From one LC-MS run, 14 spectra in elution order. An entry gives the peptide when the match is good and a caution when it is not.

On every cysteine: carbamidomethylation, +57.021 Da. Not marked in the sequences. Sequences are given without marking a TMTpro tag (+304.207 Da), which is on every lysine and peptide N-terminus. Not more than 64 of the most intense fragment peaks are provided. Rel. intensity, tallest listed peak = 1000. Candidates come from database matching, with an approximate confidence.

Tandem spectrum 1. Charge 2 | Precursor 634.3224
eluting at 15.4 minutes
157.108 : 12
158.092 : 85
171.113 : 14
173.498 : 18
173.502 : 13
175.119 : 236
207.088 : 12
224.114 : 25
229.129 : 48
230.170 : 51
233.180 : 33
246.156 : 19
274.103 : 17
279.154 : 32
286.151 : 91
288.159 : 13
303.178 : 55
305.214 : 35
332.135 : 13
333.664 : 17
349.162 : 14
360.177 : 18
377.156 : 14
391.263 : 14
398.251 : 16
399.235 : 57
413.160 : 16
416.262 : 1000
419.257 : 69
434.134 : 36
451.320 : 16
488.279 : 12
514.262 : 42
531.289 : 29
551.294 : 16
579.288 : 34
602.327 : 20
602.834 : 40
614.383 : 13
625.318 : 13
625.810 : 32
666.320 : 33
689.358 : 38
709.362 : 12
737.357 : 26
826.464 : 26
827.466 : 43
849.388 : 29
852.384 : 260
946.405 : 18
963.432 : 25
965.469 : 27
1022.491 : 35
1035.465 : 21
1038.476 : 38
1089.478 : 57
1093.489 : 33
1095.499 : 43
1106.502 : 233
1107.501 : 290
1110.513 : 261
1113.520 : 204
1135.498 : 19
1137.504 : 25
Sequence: NCSADLGAR (99%)
Elemental formula: C44[13C]7H87N15[15N]2O18S
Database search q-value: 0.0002
Organism: Rattus norvegicus
Marked peaks: y1-H2O (157.108), y1-NH3 (158.092), int. LG (171.113), y1 (175.119), y2-NH3 (229.129), y2 (246.156), int. SAD (274.103), y3-NH3 (286.151), y3 (303.178), intact tag (305.214), a1 (391.263), y4-H2O (398.251), y4-NH3 (399.235), y4 (416.262), b1 (419.257), int. CSAD (434.134), y5-NH3 (514.262), y5 (531.289), a2 (551.294), b2 (579.288), y6 (602.327), parent-H2O++ (625.318), parent-NH3++ (625.810), b3 (666.320), y7 (689.358), a4 (709.362), b4 (737.357), y8 (849.388), b5 (852.384), b6 (965.469), b7 (1022.491)

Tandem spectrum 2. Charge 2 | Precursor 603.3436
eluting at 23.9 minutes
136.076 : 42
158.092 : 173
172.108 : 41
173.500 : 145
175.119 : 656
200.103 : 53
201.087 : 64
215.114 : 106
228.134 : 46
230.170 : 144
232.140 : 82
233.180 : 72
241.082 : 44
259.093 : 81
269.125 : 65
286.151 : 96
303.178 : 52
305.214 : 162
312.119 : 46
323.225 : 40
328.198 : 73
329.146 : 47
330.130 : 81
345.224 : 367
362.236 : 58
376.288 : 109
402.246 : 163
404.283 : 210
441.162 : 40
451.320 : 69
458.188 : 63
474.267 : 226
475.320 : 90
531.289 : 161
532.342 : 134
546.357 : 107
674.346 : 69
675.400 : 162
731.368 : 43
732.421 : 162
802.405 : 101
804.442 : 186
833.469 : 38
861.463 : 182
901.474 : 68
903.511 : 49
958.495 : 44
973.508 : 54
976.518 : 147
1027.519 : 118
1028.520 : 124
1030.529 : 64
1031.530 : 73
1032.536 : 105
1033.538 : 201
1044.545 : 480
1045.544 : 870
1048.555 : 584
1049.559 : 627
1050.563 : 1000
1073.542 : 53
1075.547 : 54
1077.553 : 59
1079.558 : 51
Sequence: VQAEELGR (85%); alternatively another sequence or form (15%)
Elemental formula: C45[13C]7H89N13[15N]2O17
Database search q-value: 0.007
Marked peaks: y1-NH3 (158.092), y1 (175.119), y2-NH3 (215.114), y2 (232.140), intact tag (305.214), int. AEE-H2O (312.119), y3-NH3 (328.198), int. QAE (329.146), int. AEE (330.130), y3 (345.224), a1 (376.288), b1 (404.283), int. QAEE (458.188), y4 (474.267), b2 (532.342), y6 (674.346), b4 (732.421), y7 (802.405), a5 (833.469), b5 (861.463)

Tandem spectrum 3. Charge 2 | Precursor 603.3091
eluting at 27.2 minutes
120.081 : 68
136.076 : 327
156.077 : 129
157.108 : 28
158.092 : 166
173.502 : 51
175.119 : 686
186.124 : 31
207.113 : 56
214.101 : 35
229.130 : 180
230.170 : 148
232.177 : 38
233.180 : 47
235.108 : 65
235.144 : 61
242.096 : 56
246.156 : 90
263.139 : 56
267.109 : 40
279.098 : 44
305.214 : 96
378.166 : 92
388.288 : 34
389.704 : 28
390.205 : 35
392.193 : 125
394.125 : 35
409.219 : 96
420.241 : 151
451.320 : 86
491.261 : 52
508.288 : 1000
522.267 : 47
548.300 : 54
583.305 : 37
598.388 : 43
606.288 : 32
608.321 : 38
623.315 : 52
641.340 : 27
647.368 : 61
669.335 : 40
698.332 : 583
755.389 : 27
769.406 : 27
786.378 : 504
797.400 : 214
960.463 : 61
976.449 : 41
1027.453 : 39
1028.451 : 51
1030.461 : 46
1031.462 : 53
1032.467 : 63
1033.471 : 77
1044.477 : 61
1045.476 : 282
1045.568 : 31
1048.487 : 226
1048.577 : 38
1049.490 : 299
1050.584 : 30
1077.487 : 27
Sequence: DYDVYAR (99%)
Elemental formula: C48[13C]7H81N11[15N]2O17
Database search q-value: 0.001
Marked peaks: imm. Y (136.076), y1-H2O (157.108), y1-NH3 (158.092), y1 (175.119), int. YA-CO (207.113), y2-NH3 (229.130), int. YA (235.108), int. VY-CO (235.144), y2 (246.156), int. VY (263.139), int. YD (279.098), intact tag (305.214), int. YDV (378.166), y3-NH3 (392.193), y3 (409.219), b1 (420.241), y4-NH3 (491.261), y4 (508.288), b2 (583.305), y5-NH3 (606.288), y5 (623.315), b3 (698.332), a4 (769.406), y6 (786.378), b4 (797.400), b5 (960.463)

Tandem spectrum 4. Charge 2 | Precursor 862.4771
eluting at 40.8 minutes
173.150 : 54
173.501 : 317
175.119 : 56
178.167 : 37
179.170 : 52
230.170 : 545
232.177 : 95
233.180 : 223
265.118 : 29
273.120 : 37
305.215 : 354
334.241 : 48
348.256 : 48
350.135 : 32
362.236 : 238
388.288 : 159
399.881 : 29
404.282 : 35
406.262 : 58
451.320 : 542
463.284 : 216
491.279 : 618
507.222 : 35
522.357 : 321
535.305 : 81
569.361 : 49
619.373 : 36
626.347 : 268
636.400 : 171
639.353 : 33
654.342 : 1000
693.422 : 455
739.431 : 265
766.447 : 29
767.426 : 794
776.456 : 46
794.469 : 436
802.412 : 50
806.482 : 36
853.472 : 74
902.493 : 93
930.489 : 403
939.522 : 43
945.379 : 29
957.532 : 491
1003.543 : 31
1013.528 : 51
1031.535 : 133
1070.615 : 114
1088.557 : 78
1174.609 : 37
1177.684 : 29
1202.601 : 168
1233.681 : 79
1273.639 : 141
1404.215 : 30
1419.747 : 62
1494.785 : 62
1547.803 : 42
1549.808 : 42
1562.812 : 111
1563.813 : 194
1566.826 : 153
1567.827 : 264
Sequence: GEYIYTGNAK (99%)
Elemental formula: C66[13C]14H124N14[15N]4O23
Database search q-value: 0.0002
Organism: Rattus norvegicus
Marked peaks: int. YT (265.118), int. TGN (273.120), intact tag (305.215), a1 (334.241), b1 (362.236), y1 (451.320), a2 (463.284), b2 (491.279), y2 (522.357), y3-NH3 (619.373), a3 (626.347), y3 (636.400), b3 (654.342), y4 (693.422), a4 (739.431), b4 (767.426), y5-H2O (776.456), y5 (794.469), parent-H2O++ (853.472), a5 (902.493), b5 (930.489), y6-H2O (939.522), y6 (957.532), a6 (1003.543), b6-H2O (1013.528), b6 (1031.535), y7 (1070.615), b7 (1088.557), a8 (1174.609), b8 (1202.601), y8 (1233.681), b9 (1273.639)

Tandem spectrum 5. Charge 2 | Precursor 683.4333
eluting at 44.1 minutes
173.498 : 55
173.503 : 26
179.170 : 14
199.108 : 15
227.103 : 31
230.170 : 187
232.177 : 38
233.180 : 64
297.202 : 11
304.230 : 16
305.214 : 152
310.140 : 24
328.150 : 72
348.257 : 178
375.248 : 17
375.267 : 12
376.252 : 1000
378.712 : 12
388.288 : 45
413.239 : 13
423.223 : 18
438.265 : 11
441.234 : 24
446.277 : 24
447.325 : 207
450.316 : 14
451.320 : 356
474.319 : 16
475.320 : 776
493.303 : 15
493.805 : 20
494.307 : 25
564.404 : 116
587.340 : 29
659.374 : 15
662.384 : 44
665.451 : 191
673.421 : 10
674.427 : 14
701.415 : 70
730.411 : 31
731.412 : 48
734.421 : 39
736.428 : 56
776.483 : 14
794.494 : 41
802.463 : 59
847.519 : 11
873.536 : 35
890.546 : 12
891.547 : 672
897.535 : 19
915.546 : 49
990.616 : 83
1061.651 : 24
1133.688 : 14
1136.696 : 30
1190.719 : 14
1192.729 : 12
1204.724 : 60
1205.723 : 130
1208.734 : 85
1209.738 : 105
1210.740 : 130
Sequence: GLPTELK (45%); alternatively another sequence or form (55%)
Marked peaks: int. PT (199.108), intact tag (305.214), int. PTE-H2O (310.140), int. PTE (328.150), int. LPTE (441.234), y5++ (446.277), a2 (447.325), y1 (451.320), b2 (475.320), y6-NH3++ (494.307), y2 (564.404), b4 (673.421), parent-H2O++ (674.427), y4-H2O (776.483), y4 (794.494), b5 (802.463), y5-H2O (873.536), y5 (891.547), b6-H2O (897.535), b6 (915.546)

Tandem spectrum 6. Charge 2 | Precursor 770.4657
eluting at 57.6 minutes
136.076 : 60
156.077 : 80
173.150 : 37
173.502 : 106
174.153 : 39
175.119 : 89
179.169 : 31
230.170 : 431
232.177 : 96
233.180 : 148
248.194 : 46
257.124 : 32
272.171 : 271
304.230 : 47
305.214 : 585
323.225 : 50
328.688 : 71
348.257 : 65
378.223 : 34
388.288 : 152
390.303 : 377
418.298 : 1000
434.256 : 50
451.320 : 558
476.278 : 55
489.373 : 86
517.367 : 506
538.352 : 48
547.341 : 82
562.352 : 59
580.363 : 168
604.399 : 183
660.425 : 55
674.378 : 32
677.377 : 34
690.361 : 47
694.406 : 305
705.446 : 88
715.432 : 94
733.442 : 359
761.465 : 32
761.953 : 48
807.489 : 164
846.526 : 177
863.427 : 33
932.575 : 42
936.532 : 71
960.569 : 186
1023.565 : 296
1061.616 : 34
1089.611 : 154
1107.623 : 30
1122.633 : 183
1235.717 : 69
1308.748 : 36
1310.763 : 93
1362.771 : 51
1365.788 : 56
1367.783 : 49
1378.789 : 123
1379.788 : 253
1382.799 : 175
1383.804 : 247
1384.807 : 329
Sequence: LVSELNEK (95%)
Elemental formula: C56[13C]14H120N12[15N]4O21
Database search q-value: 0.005
Organism: Rattus norvegicus
Marked peaks: intact tag (305.214), a1 (390.303), b1 (418.298), y1 (451.320), a2 (489.373), b2 (517.367), y2-H2O (562.352), y2 (580.363), b3 (604.399), y3-NH3 (677.377), y3 (694.406), a4 (705.446), b4-H2O (715.432), b4 (733.442), parent-H2O++ (761.465), parent-NH3++ (761.953), y4 (807.489), b5 (846.526), a6 (932.575), y5 (936.532), b6 (960.569), y6 (1023.565), a7 (1061.616), b7 (1089.611), y7 (1122.633)

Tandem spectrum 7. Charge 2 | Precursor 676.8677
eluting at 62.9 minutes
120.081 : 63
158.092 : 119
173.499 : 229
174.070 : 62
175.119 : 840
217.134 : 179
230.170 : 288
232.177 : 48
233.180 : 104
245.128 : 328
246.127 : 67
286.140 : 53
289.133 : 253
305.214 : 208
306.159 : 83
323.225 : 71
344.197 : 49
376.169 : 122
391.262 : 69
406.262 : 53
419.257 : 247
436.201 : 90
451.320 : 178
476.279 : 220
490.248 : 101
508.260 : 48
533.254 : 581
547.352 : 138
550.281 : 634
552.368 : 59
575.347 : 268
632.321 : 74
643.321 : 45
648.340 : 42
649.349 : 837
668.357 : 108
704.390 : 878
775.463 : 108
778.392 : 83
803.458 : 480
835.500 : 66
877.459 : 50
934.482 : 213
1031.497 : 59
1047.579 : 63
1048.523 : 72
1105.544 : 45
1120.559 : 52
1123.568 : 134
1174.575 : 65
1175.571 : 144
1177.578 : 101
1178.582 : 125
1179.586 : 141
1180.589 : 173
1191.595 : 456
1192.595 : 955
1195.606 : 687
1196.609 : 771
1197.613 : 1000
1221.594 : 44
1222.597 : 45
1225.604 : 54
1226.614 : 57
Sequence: NGVEVPFMR (99%)
Elemental formula: C54[13C]7H98N14[15N]2O16S
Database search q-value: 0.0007
Marked peaks: imm. F (120.081), y1-NH3 (158.092), y1 (175.119), int. PF-CO (217.134), int. PF (245.128), int. GVE (286.140), y2-NH3 (289.133), intact tag (305.214), y2 (306.159), int. VPF (344.197), int. PFM (376.169), a1 (391.262), b1 (419.257), y3-NH3 (436.201), b2 (476.279), y4-NH3 (533.254), a3 (547.352), y4 (550.281), b3 (575.347), y5-NH3 (632.321), y5 (649.349), parent-NH3++ (668.357), b4 (704.390), a5 (775.463), y6 (778.392), b5 (803.458), y7 (877.459), y8 (934.482), b7 (1047.579)

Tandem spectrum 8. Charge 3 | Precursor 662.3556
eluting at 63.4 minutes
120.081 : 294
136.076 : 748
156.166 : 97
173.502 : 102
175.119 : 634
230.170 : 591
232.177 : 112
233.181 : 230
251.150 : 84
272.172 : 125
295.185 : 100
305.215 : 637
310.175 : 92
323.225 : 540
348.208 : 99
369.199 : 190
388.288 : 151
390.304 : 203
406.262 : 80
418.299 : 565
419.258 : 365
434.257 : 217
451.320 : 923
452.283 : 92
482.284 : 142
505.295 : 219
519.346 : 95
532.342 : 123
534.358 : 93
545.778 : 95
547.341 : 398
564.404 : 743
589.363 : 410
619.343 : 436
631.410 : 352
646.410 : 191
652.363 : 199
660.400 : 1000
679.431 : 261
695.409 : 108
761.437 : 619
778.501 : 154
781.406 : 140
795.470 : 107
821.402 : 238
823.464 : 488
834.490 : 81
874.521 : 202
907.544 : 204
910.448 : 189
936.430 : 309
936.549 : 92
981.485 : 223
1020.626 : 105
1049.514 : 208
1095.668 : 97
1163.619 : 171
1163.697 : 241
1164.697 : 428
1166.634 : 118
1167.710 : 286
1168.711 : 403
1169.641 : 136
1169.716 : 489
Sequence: NLGAYIIDSDHLGHR (99%)
Elemental formula: C81[13C]7H138N24[15N]2O26
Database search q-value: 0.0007
Organism: Rattus norvegicus
Marked peaks: imm. Y (136.076), y1 (175.119), intact tag (305.215), y5++ (310.175), y3 (369.199), b1 (419.258), y4 (482.284), b2 (532.342), b3 (589.363), y5 (619.343), b4 (660.400), a5 (795.470), y7 (821.402), b5 (823.464), y8 (936.430), b6 (936.549), y9 (1049.514)

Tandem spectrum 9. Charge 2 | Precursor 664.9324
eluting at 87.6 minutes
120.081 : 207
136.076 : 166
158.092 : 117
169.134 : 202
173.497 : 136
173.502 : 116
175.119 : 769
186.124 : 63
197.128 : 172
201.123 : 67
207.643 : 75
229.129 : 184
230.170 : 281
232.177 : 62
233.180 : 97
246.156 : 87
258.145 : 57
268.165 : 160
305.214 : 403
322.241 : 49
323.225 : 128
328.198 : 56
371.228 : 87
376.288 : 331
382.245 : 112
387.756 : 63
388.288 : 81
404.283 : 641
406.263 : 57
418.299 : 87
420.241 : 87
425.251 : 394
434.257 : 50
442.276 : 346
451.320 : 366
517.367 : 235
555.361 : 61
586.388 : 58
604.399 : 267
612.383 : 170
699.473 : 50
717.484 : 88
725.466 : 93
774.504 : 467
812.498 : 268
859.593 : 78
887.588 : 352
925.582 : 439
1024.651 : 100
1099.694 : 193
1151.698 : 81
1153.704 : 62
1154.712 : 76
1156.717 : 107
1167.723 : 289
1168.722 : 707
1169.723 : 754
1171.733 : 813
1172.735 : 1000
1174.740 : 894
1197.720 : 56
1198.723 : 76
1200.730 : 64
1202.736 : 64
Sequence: VLSIGLPVAR (99%)
Elemental formula: C55[13C]7H110N14[15N]2O15
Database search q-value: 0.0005
Organism: Rattus norvegicus
Marked peaks: y1-NH3 (158.092), y1 (175.119), y2-NH3 (229.129), y2 (246.156), int. SIG (258.145), int. GLP (268.165), intact tag (305.214), y3-NH3 (328.198), int. LSIG (371.228), a1 (376.288), b1 (404.283), y4-NH3 (425.251), y4 (442.276), b2 (517.367), y5 (555.361), b3-H2O (586.388), b3 (604.399), y6 (612.383), b4-H2O (699.473), b4 (717.484), y7 (725.466), b5 (774.504), y8 (812.498), a6 (859.593), b6 (887.588), y9 (925.582)

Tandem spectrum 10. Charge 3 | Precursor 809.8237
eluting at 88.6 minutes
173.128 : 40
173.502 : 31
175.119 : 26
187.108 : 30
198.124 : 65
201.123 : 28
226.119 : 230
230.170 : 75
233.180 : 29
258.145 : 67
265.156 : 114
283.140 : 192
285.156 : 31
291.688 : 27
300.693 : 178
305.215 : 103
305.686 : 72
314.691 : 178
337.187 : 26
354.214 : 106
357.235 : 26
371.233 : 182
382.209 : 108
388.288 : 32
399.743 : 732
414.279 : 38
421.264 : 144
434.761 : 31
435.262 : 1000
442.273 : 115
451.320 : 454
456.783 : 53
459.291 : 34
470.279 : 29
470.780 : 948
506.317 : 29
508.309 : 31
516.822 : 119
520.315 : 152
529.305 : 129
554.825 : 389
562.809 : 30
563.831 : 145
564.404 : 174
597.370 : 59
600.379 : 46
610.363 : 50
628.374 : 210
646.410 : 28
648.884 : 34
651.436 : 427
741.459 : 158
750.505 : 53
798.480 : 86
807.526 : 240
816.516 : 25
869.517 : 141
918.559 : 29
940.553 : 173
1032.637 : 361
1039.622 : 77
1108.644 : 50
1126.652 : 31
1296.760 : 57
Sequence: HSVLGAAVSIGVPQGVSLK (99%)
Elemental formula: C97[13C]14H189N25[15N]4O30
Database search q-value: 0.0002
Organism: Rattus norvegicus
Marked peaks: int. SI-CO (173.128), int. SV (187.108), int. PQ-CO (198.124), int. SI (201.123), int. PQ (226.119), int. AVS (258.145), b2++ (265.156), int. PQG (283.140), int. QGV (285.156), intact tag (305.215), b3-H2O++ (305.686), b3++ (314.691), b4++ (371.233), int. GVPQ (382.209), b5++ (399.743), a1 (414.279), b6++ (435.262), b1 (442.273), y1 (451.320), y6-H2O++ (459.291), b7++ (470.780), y7-NH3++ (508.309), y7++ (516.822), b8++ (520.315), b2 (529.305), b9-H2O++ (554.825), b9++ (563.831), y2 (564.404), a3 (600.379), b3-H2O (610.363), b3 (628.374), b11++ (648.884), y3 (651.436), b4 (741.459), y4 (750.505), b5 (798.480), y5 (807.526), b6 (869.517), y6-NH3 (918.559), b7 (940.553), y7 (1032.637), b8 (1039.622), b9-H2O (1108.644), b9 (1126.652), b11 (1296.760)

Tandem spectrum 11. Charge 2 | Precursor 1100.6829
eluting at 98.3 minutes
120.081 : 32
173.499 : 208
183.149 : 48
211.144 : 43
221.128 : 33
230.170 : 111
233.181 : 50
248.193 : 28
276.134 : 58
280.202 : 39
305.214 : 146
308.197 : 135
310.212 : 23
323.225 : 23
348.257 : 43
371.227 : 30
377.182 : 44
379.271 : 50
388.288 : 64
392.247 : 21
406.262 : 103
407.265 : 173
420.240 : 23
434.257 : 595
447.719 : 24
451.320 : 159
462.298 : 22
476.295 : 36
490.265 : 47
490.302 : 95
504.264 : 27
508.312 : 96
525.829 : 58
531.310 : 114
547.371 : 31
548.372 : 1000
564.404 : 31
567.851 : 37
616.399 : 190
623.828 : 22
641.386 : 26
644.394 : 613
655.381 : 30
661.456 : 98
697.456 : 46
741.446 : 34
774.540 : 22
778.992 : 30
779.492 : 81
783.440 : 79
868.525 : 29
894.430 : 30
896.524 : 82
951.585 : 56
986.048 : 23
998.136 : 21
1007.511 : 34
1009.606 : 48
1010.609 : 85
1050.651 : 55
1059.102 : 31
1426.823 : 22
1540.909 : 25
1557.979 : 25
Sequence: EPLPPIVTFQLIPK (98%)
Elemental formula: C94[13C]14H176N18[15N]4O25
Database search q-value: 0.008
Organism: Rattus norvegicus
Marked peaks: imm. F (120.081), int. PL-CO (183.149), int. PL (211.144), int. FQ (276.134), intact tag (305.214), int. PLP (308.197), int. PIV (310.212), int. TFQ (377.182), a1 (406.262), int. PPIV (407.265), b1 (434.257), y1 (451.320), int. TFQL (490.265), int. PPIVT (508.312), b2 (531.310), y2 (548.372), a3 (616.399), b3 (644.394), int. PPIVTF (655.381), y3 (661.456), b4 (741.446), y4 (774.540), y11++ (778.992), b6 (951.585), b7 (1050.651), b10 (1426.823)

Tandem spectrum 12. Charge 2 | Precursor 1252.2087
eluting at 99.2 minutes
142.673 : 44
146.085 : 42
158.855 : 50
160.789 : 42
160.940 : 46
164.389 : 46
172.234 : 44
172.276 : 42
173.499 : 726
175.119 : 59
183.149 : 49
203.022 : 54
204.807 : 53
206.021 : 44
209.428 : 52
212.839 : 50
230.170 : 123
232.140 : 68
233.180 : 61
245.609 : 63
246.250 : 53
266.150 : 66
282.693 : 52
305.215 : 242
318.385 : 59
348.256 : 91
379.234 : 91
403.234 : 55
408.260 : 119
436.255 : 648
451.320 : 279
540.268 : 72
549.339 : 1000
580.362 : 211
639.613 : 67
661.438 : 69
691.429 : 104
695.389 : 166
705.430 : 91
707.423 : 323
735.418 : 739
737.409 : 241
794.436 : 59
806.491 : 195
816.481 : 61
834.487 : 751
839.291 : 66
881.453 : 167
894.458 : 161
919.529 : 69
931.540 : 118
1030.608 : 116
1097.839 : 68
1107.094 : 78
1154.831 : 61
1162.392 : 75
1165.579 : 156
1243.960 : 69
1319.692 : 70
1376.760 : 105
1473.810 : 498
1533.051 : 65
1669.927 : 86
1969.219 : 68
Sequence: MLWVPVPPALTLGEDEK (99%)
Elemental formula: C104[13C]14H189N21[15N]4O31S
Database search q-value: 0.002
Organism: Rattus norvegicus
Marked peaks: int. PPA (266.150), intact tag (305.215), int. PPAL (379.234), a1 (408.260), b1 (436.255), y1 (451.320), b2 (549.339), y2 (580.362), y3 (695.389), a3 (707.423), b3 (735.418), y11++ (737.409), a4 (806.491), b4-H2O (816.481), b4 (834.487), y5 (881.453), b5 (931.540), b6 (1030.608), y10 (1376.760), y11 (1473.810), y13 (1669.927)

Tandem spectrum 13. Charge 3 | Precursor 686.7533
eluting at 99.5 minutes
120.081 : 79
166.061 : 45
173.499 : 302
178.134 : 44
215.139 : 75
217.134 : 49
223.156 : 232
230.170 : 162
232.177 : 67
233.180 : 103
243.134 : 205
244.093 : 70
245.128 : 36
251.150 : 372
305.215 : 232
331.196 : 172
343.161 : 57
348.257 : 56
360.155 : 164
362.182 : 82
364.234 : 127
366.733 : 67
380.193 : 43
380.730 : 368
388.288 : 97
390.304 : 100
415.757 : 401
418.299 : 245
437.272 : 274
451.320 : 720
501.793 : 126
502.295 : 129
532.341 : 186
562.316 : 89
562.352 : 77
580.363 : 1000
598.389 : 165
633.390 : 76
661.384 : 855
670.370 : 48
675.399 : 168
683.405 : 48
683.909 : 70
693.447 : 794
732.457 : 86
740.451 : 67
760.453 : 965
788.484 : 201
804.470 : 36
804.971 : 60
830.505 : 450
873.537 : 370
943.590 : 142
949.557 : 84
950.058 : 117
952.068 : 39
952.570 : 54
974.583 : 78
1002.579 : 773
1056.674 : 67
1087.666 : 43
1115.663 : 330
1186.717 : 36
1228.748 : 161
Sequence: INEVLELLHLEK (99%)
Elemental formula: C82[13C]14H162N18[15N]4O26
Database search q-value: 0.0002
Marked peaks: int. LE-CO (215.139), int. LH-CO (223.156), int. LE (243.134), int. NE (244.093), int. LH (251.150), intact tag (305.215), int. NEV (343.161), int. HLE-H2O (362.182), int. LLH (364.234), int. HLE (380.193), a1 (390.304), y4++ (415.757), b1 (418.299), y1 (451.320), b2 (532.341), y2-H2O (562.352), y2 (580.363), a3 (633.390), b3 (661.384), b9++ (683.405), b9++ iso1 (683.909), y3 (693.447), a4 (732.457), b4 (760.453), b11++ (804.470), b11++ iso1 (804.971), y4 (830.505), b5 (873.537), y5 (943.590), a6 (974.583), b6 (1002.579), y6 (1056.674), a7 (1087.666), b7 (1115.663), b8 (1228.748)

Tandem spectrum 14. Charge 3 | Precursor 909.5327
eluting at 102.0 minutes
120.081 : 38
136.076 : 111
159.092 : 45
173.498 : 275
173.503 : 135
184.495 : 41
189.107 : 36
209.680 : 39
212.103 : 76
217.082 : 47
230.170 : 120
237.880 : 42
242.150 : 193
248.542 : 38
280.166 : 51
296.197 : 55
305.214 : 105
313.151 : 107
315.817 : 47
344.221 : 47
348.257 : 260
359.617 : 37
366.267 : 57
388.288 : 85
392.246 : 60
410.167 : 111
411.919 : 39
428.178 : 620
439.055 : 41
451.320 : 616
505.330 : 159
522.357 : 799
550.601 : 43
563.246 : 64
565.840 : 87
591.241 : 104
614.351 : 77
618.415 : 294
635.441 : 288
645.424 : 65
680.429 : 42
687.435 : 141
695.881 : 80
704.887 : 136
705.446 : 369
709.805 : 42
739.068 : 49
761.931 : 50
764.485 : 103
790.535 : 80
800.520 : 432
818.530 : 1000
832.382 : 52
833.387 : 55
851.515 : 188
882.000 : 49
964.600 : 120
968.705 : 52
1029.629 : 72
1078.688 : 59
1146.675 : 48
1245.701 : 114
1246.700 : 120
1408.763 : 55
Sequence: SLLSLPNTDYIQLLSEIAK (99%)
Elemental formula: C112[13C]14H210N24[15N]4O37
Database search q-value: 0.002
Organism: Rattus norvegicus
Marked peaks: imm. Y (136.076), int. PN (212.103), int. TD (217.082), int. IQ (242.150), intact tag (305.214), int. PNT (313.151), b1 (392.246), int. PNTD (428.178), y1 (451.320), b2 (505.330), y2 (522.357), int. PNTDY (591.241), b3 (618.415), y3 (635.441), b4-H2O (687.435), b4 (705.446), y4 (764.485), a5 (790.535), b5-H2O (800.520), b5 (818.530), y5 (851.515), y6 (964.600), b7 (1029.629), b9 (1245.701), b9 iso1 (1246.700), b10 (1408.763)

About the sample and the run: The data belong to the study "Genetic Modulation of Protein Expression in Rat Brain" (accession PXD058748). Biological source: Rattus norvegicus. Sample details: material: whole brain. Digestion protease: trypsin. Fragmentation: HCD; instrument: Orbitrap Fusion.